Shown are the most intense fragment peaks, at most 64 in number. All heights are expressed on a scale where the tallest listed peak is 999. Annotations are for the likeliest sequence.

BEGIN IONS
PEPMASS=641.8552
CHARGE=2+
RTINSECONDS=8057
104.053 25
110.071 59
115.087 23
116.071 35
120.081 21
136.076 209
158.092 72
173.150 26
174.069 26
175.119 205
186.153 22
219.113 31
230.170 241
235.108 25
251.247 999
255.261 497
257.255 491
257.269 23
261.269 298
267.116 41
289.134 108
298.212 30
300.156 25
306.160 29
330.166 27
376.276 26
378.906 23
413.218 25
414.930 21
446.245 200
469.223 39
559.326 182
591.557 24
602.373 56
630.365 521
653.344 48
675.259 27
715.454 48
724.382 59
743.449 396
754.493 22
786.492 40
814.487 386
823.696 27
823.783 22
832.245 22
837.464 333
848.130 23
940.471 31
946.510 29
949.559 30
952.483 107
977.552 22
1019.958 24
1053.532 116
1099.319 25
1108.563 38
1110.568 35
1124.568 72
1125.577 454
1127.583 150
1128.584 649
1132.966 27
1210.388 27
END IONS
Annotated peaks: [(175.119, "y1+ +R"), (306.160, "y2+ +M"), (469.223, "y3+ +Y"), (653.344, "y5+ +LA"), (724.382, "y6+ +A"), (837.464, "y7+ +L"), (952.483, "y8+ +D"), (446.245, "b2+ +(+229.16)-TD"), (559.326, "b3+ +L"), (630.365, "b4+ +A"), (743.449, "b5+ +L"), (814.487, "b6+ +A"), (977.552, "b7+ +Y"), (158.092, "y1-NH3+"), (289.134, "y2-NH3+"), (602.373, "a4+"), (715.454, "a5+"), (786.492, "a6+"), (949.559, "a7+"), (298.212, "int(LAL)"), (300.156, "int(DLA)"), (104.053, "Imm-M"), (136.076, "Imm-Y"), (230.170, "whole tag")]
Ranked matches:
  (+229.16)-TDLALAYMR (confident, 99%)
Molecular formula: C54[13C]4H96N13[15N]O16S | Calculated monoisotopic mass: 1281.6954 Da | Precursor error: +0.3 ppm | Explained intensity: 43% | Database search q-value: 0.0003 | Protein: Uncharacterized protein (MGAL_10B005637, A0A8B6FYG0) | Residues: 531-539 | Protein's organism: Mytilus galloprovincialis | Observed mass: 1281.696 Da

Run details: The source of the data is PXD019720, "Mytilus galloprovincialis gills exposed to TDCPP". Taxonomy: Mytilus galloprovincialis. Recorded for this sample: run type: fraction series; material: gills; mixed conditions: control, solvent control (acetone) and TDCPP 10 µg/L at 7 and 28 days; extract: high pH reversed-phase peptide fraction; fraction: fraction 5. Digest: trypsin. Instrument: LTQ Orbitrap Elite.